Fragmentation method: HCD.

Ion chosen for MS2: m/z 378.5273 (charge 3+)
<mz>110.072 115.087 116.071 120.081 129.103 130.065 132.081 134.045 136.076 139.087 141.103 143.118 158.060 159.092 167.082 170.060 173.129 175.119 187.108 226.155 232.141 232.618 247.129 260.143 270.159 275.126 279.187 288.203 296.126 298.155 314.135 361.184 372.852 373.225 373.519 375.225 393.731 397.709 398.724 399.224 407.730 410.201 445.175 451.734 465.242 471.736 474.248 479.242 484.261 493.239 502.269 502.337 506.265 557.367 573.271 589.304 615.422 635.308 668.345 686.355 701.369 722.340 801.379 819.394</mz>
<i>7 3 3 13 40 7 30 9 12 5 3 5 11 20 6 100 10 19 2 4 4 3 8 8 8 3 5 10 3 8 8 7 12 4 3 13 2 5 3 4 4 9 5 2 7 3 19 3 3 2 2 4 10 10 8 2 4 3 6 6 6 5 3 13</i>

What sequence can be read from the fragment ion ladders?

Neutral mass 1132.560 Da (precursor m/z 378.5273, 3+).

y series | from C-terminus | start H2O + H+ (19.018):
y1 134.045: +115.027 = D
y2 247.129: +113.084 = L/I
y3 375.225: +128.096 = K
y4 506.265: +131.040 = M
y5 635.308: +129.043 = E
y6 722.340: +87.032 = S
y7 819.394: +97.054 = P
Spacing between the final y ion and MH+: 314.17 = possibly K + W (order not shown)

Partial sequence: [314.17 Da]PSEMKLD. Mass does not tell L from I, so L stands for either.

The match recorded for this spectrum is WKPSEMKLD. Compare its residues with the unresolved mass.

314.17: WK, 314.174 by calculation
Total: 1132.559 Da calculated, 1132.560 Da from the precursor.

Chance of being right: 0.99
Fragment annotation: 134.045 y1, 159.092 imm. W, 247.129 y2, 296.126 internal PSE-H2O, 298.155 b2-NH3, 314.135 internal PSE, 372.852 prec-NH3³⁺, 373.225 internal MKL, 375.225 y3, 410.201 y7²⁺, 445.175 internal PSEM, 465.242 y8-H2O²⁺, 474.248 y8²⁺, 502.269 internal EMKL, 506.265 y4, 573.271 internal PSEMK, 635.308 y5, 686.355 internal PSEMKL, 722.340 y6, 801.379 y7-H2O, 819.394 y7